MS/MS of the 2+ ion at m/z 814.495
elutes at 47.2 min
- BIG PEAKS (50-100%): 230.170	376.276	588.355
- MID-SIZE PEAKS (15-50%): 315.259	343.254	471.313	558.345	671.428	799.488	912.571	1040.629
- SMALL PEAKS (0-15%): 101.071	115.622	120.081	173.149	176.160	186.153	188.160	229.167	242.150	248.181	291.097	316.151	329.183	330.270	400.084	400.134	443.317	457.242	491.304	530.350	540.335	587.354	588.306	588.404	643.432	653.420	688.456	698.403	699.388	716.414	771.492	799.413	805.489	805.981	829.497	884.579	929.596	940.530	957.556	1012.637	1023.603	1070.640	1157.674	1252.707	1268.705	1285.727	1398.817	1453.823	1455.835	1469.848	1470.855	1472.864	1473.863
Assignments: {"376.276": "y1", "491.304": "y2", "588.355": "y3", "716.414": "y4", "829.497": "y5", "957.556": "y6", "1070.640": "y7", "1157.674": "y8", "1285.727": "y9", "343.254": "b1", "471.313": "b2", "558.345": "b3", "671.428": "b4", "799.488": "b5", "912.571": "b6", "1040.629": "b7", "1252.707": "b9", "698.403": "y4-H2O", "699.388": "y4-NH3", "940.530": "y6-NH3", "1268.705": "y9-NH3", "540.335": "b3-H2O", "653.420": "b4-H2O", "1023.603": "b7-NH3", "315.259": "a1", "443.317": "a2", "530.350": "a3", "643.432": "a4", "771.492": "a5", "884.579": "a6", "1012.637": "a7", "805.489": "prec-H2O²⁺", "805.981": "prec-NH3²⁺", "242.150": "internal-LQ", "329.183": "internal-QSL", "457.242": "internal-QSLQ", "101.071": "imm. Q", "230.170": "whole tag"}
Best hit: (+229.16)-LQSLQLQPDK(+229.16) - 99%
Share of listed intensity explained: 85%; Backbone bonds with an ion: 9 of 9; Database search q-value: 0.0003; Residues whose order the peaks leave open: none

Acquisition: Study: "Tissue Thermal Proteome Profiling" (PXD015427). The sample derives from Rattus norvegicus. The sample was digested using trypsin. Fragment spectra were generated by HCD and measured on Q Exactive.